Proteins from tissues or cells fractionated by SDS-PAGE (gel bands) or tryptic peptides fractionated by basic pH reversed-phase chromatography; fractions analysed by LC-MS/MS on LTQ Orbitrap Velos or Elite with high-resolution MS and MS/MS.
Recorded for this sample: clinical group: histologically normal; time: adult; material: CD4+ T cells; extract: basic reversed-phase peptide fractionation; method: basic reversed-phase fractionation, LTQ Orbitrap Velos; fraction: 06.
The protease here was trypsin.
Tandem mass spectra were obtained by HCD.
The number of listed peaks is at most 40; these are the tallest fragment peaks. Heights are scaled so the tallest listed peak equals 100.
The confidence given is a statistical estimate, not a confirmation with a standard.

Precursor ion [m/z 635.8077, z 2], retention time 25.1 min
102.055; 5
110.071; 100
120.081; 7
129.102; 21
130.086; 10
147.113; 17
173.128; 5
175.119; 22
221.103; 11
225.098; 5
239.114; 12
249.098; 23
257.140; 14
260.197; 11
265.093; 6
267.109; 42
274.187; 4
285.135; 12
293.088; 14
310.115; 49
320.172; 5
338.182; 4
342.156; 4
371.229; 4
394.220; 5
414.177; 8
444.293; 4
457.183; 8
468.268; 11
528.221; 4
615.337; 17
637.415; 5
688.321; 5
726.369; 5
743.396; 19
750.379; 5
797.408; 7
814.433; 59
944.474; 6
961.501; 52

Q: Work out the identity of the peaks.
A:
y1: 175.119
y2: 274.187
y4: 468.268
y5: 615.337
y6: 743.396
y7: 814.433
y8: 961.501
b2: 310.115
b3: 457.183
b4: 528.221
y3-NH3: 394.220
y6-NH3: 726.369
y7-NH3: 797.408
y8-NH3: 944.474
internal-HF-CO: 257.140
internal-HF: 285.135
internal-FGH: 342.156
immonium E: 102.055
immonium H: 110.071
immonium F: 120.081

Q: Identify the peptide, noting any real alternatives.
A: [Carbamyl]-EHFAQFGHVR (confident, 99%)